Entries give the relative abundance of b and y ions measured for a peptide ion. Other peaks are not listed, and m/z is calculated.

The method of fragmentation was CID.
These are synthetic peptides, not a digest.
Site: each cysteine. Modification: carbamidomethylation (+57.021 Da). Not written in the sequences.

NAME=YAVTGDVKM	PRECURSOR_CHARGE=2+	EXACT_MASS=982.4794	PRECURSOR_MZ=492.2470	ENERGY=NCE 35
Ion m/z	intensity %	label
150.058	7	y1
235.108	75	b2
275.139	1	y5²⁺
278.153	12	y2
334.176	25	b3
375.197	11	y7²⁺
377.222	25	y3
417.721	16	b8²⁺
435.224	17	b4
492.245	1	b5
492.249	1	y4
549.270	34	y5
607.272	21	b6
650.318	86	y6
706.341	24	b7
749.386	100	y7
820.423	9	y8
834.436	25	b8

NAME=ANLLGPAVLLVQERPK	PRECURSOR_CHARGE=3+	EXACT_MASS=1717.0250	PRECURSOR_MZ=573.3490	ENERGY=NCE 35
Ion m/z	intensity %	label
186.087	5	b2
244.166	1	y2
265.158	1	y4²⁺
299.171	12	b3
329.188	1	y5²⁺
378.722	1	y6²⁺
400.267	1	y3
412.255	7	b4
435.264	1	y7²⁺
469.277	1	b5
491.806	1	y8²⁺
529.309	1	y4
541.340	1	y9²⁺
625.385	9	y11²⁺
637.367	1	b7
653.896	100	y12²⁺
657.368	1	y5
710.438	80	y13²⁺
736.435	1	b8
756.436	1	y6
766.980	49	y14²⁺
786.467	1	b15²⁺
849.519	1	b9
982.604	1	y8
1081.673	1	y9

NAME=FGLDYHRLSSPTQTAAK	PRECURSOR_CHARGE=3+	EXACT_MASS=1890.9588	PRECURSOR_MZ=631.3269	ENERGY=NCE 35
Ion m/z	intensity %	label
195.621	1	y4²⁺
205.097	7	b2
218.150	2	y2
289.187	2	y3
310.174	1	y6²⁺
318.181	4	b3
358.701	15	y7²⁺
367.169	1	b6²⁺
390.235	3	y4
402.217	2	y8²⁺
433.208	14	b4
445.219	13	b7²⁺
501.761	24	b8²⁺
518.293	6	y5
545.277	37	b9²⁺
580.325	45	y11²⁺
588.793	28	b10²⁺
596.271	7	b5
619.341	48	y6
648.855	27	y12²⁺
687.844	5	b12²⁺
716.394	30	y7
730.386	73	y13²⁺
733.330	7	b6
751.873	7	b13²⁺
787.900	100	y14²⁺
802.397	4	b14²⁺
803.426	20	y8
837.915	11	b15²⁺
844.442	32	y15²⁺
872.952	69	y16²⁺
873.434	69	b16²⁺
889.432	8	b7
890.458	25	y9
1002.516	1	b8
1003.542	7	y10
1089.548	2	b9
1159.643	1	y11
1176.580	2	b10
1459.765	1	y13
1502.739	1	b13

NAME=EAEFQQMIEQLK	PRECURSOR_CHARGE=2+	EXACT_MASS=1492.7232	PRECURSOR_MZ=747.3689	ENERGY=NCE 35
Ion m/z	intensity %	label
260.197	9	y2
330.130	6	b3
381.215	1	y6²⁺
388.255	19	y3
445.244	1	y7²⁺
477.198	3	b4
509.273	4	y8²⁺
517.298	100	y4
582.808	21	y9²⁺
605.257	9	b5
630.382	53	y5
647.329	13	y10²⁺
682.848	1	y11²⁺
733.315	8	b6
761.423	56	y6
864.356	11	b7
889.481	72	y7
977.440	30	b8
1017.540	42	y8
1106.482	12	b9
1164.608	26	y9
1234.541	10	b10
1293.651	5	y10
1347.625	21	b11